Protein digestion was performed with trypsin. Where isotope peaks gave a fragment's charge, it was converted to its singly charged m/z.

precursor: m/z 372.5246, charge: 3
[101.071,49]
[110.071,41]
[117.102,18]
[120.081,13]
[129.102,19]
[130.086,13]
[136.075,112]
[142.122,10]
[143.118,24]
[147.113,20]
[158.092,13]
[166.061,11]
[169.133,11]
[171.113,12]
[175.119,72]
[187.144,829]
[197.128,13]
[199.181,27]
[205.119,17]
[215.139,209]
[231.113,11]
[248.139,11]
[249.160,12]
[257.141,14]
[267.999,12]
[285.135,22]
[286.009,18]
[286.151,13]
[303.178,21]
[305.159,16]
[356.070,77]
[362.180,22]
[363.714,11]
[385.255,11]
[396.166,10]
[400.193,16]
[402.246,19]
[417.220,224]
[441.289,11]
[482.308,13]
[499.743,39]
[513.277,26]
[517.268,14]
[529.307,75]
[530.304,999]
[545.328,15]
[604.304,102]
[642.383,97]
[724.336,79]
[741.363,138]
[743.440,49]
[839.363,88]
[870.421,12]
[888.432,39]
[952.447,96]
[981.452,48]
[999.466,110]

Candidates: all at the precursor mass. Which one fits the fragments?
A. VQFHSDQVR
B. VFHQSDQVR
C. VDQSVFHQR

Select A (VQFHSDQVR). Tally of matched b and y ions: 6 for A, 4 for B and 2 for C.

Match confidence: fairly high
Ions assigned: 101.071 immonium Q, 110.071 immonium H, 120.081 immonium F, 158.092 y1-17, 175.119 y1, 362.180 y6-18^2+, 402.246 y3, 499.743 y8-18^2+, 517.268 y4, 604.304 y5, 724.336 y6-17, 741.363 y6, 870.421 y7-18, 888.432 y7, 999.466 y8-17